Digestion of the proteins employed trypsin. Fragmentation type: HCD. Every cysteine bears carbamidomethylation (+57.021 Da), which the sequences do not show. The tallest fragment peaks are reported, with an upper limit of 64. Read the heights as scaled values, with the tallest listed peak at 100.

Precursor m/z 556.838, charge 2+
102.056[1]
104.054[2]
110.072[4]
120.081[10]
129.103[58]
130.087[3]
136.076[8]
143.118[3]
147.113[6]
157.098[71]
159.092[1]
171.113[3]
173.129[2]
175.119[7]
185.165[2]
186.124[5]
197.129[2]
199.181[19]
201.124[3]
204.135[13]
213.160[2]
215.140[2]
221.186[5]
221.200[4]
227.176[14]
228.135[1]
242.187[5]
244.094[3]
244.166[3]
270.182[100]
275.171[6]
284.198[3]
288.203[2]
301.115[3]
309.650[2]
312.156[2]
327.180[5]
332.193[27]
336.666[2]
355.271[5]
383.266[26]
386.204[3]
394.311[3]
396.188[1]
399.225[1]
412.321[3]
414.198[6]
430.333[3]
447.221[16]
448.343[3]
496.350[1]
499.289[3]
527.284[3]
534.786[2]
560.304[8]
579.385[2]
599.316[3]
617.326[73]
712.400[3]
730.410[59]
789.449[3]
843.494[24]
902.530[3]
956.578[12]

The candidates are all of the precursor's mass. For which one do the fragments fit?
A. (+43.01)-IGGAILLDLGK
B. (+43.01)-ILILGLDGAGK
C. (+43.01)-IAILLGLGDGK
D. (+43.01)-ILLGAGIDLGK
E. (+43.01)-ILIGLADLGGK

The answer is B. The counts of b and y ions that match are 4 for A, 14 for B, 5 for C, 8 for D and 9 for E.

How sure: 0.99
Matched peaks: b2+ 270.18 | y7+ 617.33 | b1+ 157.10 | y8+ 730.41 | a1+ 129.10 | y4+ 332.19 | b3+ 383.27 | y9+ 843.49 | int. LI-CO 199.18 | y5+ 447.22 | int. LI 227.18 | y2+ 204.14 | y10+ 956.58 | y6+ 560.30 | y1+ 147.11 | y3+ 275.17 | a3+ 355.27 | y2-H2O+ 186.12 | a2+ 242.19 | y7-H2O+ 599.32 | int. DGAG 301.12 | y8-H2O+ 712.40 | int. LG-CO 143.12 | int. DGA 244.09 | y1-NH3+ 130.09 | int. ILG 284.20 | int. LG 171.11 | b4+ 496.35 | int. LGLD 399.23